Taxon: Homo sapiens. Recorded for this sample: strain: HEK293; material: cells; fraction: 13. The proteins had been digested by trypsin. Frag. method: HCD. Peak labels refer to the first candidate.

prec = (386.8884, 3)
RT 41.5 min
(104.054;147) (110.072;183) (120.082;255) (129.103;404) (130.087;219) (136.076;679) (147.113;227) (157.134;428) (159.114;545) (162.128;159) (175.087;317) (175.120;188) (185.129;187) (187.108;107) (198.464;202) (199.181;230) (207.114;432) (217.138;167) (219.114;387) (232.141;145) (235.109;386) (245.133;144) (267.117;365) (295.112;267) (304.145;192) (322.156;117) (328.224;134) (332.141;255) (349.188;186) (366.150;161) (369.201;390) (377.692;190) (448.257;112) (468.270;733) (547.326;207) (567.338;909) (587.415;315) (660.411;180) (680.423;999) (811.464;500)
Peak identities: y1 (175.12); y2 (232.14); y3 (369.20); y4 (468.27); y5 (567.34); y6 (680.42); y7 (811.46); b2 (185.13); a2 (157.13); AY-28 internal (207.11); ML-28 internal (217.14); AY internal (235.11); ML internal (245.13); YM-28 internal (267.12); YM internal (295.11); AYM internal (366.15); imm(M) (104.05); imm(H) (110.07); imm(Y) (136.08)
Top hit: IAYMLVVHGR - 0.99
Theoretical neutral mass: 1157.6379 Da
Mass error: +4.7 ppm
Protein's organism: Homo sapiens
Measured neutral mass: 1157.643 Da